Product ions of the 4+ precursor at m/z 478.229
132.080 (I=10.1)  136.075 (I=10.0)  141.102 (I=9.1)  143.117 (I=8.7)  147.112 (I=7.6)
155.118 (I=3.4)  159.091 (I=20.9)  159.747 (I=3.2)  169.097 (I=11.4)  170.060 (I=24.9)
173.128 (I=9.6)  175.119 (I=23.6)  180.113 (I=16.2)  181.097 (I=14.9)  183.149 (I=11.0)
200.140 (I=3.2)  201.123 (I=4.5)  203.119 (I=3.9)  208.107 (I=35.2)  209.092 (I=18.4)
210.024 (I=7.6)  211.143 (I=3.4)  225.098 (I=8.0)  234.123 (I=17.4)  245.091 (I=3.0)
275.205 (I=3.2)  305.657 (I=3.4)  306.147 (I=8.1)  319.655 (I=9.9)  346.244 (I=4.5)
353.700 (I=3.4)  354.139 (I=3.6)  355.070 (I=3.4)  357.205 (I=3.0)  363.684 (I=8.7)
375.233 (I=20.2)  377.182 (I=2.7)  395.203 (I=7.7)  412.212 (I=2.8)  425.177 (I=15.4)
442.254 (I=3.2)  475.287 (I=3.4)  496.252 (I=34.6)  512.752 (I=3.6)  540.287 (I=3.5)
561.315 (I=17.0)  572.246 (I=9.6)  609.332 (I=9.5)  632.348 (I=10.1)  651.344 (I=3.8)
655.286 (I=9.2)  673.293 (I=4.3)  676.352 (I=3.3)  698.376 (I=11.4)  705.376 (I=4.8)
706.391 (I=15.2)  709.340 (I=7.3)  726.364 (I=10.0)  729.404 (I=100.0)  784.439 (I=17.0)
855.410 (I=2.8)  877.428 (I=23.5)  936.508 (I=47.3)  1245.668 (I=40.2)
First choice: HSEAFTVNFGDTEEAKK (probable, 90%)
Calculated monoisotopic mass: 1908.8854 Da
From protein: Alpha-1-antitrypsin (SERPINA1, P01009)
Residues: 163-179
Taxon: Homo sapiens
Neutral mass: 1908.887 Da
Stretches of unproven order: H1-S2, V7-N8, G10-D11, T12-E13
Fragment ions:
147.112  y1
275.205  y2
346.244  y3
475.287  y4
705.376  y6
877.428  y8
512.752  y9++
225.098  b2
354.139  b3
425.177  b4
572.246  b5
673.293  b6
655.286  b6-H2O

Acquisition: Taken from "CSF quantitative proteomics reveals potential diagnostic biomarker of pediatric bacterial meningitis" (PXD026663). Sample: Homo sapiens. Sample details: material: cerebrospinal fluid. Digest: trypsin. The mass spectrometer was Q Exactive. Fragment peaks have been charge-reduced to 1+ wherever their charge could be determined.